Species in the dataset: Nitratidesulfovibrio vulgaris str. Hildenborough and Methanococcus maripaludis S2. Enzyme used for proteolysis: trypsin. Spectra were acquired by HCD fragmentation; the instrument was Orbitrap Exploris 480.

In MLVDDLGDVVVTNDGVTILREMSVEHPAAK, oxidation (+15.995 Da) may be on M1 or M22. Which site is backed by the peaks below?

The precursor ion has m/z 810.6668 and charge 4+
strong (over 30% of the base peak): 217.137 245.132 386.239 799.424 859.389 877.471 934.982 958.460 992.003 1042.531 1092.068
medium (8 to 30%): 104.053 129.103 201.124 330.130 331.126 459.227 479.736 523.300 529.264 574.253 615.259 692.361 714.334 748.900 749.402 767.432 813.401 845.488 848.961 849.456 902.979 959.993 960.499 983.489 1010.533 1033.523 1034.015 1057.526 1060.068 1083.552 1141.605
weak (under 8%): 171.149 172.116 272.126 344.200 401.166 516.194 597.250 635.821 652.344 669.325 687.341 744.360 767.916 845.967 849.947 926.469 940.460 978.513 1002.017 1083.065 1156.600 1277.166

site: M22 | peptide: MLVDDLGDVVVTNDGVTILREM[+15.9949]SVEHPAAK. M22 accounts for y_14++ at 799.424, y_19++ at 1042.531 and y_20++ at 1092.068, which M1 cannot do.

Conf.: almost certain
Labelled peaks:
y_19++ 1042.531
y_14++ 799.424
y_20++ 1092.068
a_2 217.137
y_16++ 877.471
y_18++ 992.003
b_8 859.389
b_9 958.460
b_2 245.132
y_4 386.239
y_17++ 934.982
y_21++ 1141.605
y_19-CH4SO++ 1010.533
b_10 1057.526
y_19-NH3++ 1034.015
y_20-NH3++ 1083.552
y_20-CH4SO++ 1060.068
y_12++ 692.361
y_15++ M+1 849.456
y_13++ M+1 749.402
y_13++ 748.900
int. TND 331.126
y_17-CH4SO++ 902.979
int. VDD 330.130
imm M 104.053
y_1-H2O 129.103
y_18-NH3++ 983.489
b_4 459.227
y_5 523.300
y_15++ 848.961
y_19-H2O++ 1033.523
b_5 574.253
y_2-NH3 201.124
y_20-H2O++ 1083.065
y_24++ 1277.166
b_6 687.341
int. GDV 272.126
y_17-NH3++ 926.469
b_3 344.200
y_11++ 635.821
int. DDLG 401.166
b_9-H2O 940.460
b_6-H2O 669.325
b_7 744.360
y_6 652.344
b_11 1156.600